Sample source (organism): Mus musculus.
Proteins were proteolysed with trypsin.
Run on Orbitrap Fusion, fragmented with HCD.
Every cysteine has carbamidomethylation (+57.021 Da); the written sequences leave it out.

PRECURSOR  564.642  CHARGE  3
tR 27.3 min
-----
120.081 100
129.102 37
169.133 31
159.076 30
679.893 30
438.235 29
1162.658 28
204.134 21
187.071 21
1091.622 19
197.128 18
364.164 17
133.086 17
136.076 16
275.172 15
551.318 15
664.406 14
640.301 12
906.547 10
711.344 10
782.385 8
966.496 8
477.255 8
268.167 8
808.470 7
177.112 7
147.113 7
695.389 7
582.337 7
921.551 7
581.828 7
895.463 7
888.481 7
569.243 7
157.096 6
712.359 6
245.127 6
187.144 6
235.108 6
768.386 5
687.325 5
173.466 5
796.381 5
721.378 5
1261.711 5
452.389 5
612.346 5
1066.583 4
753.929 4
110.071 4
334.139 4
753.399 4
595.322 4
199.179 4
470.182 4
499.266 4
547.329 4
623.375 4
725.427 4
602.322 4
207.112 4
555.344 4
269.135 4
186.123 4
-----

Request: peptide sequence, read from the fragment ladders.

The 3+ precursor ion, m/z 564.642, has neutral mass 1690.904 Da.

The y-ion series, read from the C-terminus, with a start of 19.018 (water plus a proton):
y1 147.113: +128.095 = K
y2 204.134: +57.021 = G
y3 275.172: +71.038 = A
y4 438.235: +163.063 = Y
y5 551.318: +113.083 = L/I
y6 664.406: +113.088 = L/I
y ion 906.547: +242.141 = tentatively E + L/I, or K + N, order unknown
y ion 1091.622: +185.075 = tentatively A + N, or G + Q, order unknown
y ion 1162.658: +71.036 = A
Subtract the last y ion from the whole peptide (MH+): 529.25 = a stretch that the mass alone does not identify

b ladder (N-terminus first), start = proton (1.007):
b ion 187.071: +186.064 = tentatively W, or A + D, or E + G, order unknown
b ion 334.139: +147.068 = F

Given the precursor mass, the b ion at 334.139 and the y ion at 1162.658 break bonds that are 196.12 apart: tentatively P + V, order unknown

These steps get as far as <gap 186.064>F<gap 196.12>A<gap 185.075><gap 242.141>LLYAGK, leaving the gaps open. L = Leu or Ile.

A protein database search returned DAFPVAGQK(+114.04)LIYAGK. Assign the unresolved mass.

186.064 Da is DA, whose residues add up to 186.064.
196.12 Da is PV, whose residues add up to 196.121.
185.075 Da is GQ, whose residues add up to 185.080.
242.141 Da is K(+114.04), whose residues add up to 242.138.
Peptide mass: 1690.904 Da (calculated).

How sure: firm
Peak assignments: 147.113 y1; 204.134 y2; 275.172 y3; 438.235 y4; 551.318 y5; 664.406 y6; 906.547 y7; 1091.622 y9; 1162.658 y10; 581.828 y10(2+); 679.893 y12(2+); 187.071 b2; 334.139 b3; 129.102 y1-18; 186.123 y2-18; 159.076 a2; 169.133 internal-PV-28; 197.128 internal-PV; 207.112 internal-YA-28; 235.108 internal-YA; 245.127 internal-FP; 268.167 internal-PVA; 499.266 internal-AGQK(+114.04); 120.081 F immonium; 136.076 Y immonium